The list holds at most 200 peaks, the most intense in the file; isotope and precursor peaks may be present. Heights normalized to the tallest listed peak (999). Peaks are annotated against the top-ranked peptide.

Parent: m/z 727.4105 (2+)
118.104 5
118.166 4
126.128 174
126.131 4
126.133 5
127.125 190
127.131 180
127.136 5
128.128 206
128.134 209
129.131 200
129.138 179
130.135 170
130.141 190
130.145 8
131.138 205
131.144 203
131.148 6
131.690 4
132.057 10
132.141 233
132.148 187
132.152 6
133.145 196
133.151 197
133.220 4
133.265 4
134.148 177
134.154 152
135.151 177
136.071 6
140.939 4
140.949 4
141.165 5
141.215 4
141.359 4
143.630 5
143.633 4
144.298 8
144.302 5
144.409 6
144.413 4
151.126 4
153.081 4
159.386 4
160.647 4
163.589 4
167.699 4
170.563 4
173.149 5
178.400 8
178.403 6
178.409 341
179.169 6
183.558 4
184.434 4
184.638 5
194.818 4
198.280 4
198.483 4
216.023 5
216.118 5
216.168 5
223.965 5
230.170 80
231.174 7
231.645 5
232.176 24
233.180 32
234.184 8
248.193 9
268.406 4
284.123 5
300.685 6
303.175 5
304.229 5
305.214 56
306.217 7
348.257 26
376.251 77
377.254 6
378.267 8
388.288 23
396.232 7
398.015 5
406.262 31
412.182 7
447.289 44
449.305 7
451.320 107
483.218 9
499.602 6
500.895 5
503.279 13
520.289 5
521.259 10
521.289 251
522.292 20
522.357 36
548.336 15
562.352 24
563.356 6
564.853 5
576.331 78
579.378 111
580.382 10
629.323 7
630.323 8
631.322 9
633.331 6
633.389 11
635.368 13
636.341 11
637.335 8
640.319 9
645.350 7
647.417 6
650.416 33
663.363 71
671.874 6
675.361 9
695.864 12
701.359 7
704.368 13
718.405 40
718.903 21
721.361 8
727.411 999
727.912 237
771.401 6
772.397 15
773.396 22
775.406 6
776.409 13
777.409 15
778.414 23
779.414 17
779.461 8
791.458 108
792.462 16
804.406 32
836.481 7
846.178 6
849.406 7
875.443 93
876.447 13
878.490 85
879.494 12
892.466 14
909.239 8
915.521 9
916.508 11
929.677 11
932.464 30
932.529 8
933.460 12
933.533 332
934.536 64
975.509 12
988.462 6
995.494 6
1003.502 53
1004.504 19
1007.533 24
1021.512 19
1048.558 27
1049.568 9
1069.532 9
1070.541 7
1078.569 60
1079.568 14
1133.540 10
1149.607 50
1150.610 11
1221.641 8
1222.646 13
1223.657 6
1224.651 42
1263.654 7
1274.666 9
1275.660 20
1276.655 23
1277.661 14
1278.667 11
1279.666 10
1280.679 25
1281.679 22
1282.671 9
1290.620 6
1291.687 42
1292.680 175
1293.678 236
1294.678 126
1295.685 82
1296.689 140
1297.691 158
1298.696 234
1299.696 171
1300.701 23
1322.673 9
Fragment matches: 451.320 = y1, 522.357 = y2, 650.416 = y3, 779.461 = y4, 836.481 = y5, 933.533 = y6, 1048.558 = y7, 406.262 = b1, 521.289 = b2, 675.361 = b4, 804.406 = b5, 932.464 = b6, 1003.502 = b7, 633.389 = y3-17, 915.521 = y6-18, 916.508 = y6-17, 503.279 = b2-18, 378.267 = a1, 776.409 = a5, 975.509 = a7, 718.405 = precursor-18^2, 727.411 = precursor^2, 284.123 = int PGE, 412.182 = int PGEQ, 483.218 = int PGEQA, 305.214 = tag ion, 126.128 = reporter, 126.131 = reporter, 126.133 = reporter, 127.125 = reporter, 127.131 = reporter, 127.136 = reporter, 128.128 = reporter, 128.134 = reporter, 129.131 = reporter, 129.138 = reporter, 130.135 = reporter, 130.141 = reporter, 130.145 = reporter, 131.138 = reporter, 131.144 = reporter, 131.148 = reporter, 132.141 = reporter, 132.148 = reporter, 132.152 = reporter, 133.145 = reporter, 133.151 = reporter, 134.148 = reporter, 134.154 = reporter, 135.151 = reporter, 306.217 = tag ion+i, 522.292 = b2+i, 718.903 = precursor-18^2+i, 727.912 = precursor^2+i, 933.460 = b6+i, 934.536 = y6+i, 1004.504 = b7+i, 1049.568 = y7+i
Plausible peptides:
1) [+304.2071]-TDPGEQAK[+304.2071] 0.99
PTMs: a TMTpro tag on the N-terminus and a TMTpro tag on K8; Chemical formula: C50[13C]14H106N12[15N]4O21; Monoisotopic mass: 1452.8070 Da; Bonds covered: 7 of 7; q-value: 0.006; Neutral mass: 1452.806 Da

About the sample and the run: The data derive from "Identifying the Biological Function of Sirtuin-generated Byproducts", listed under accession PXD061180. organism=Homo sapiens. Sample conditions: strain: HCT116; material: cell lysate; extract: soluble fraction after 48-58 °C heat gradient; multiplexed treatments: water control, O-acetyl-ADP-ribose, ADP-ribose, nicotinamide, NAD, AMP (1 mM each). The protease used was trypsin. Fragmentation by HCD; spectra measured on Orbitrap Fusion Lumos.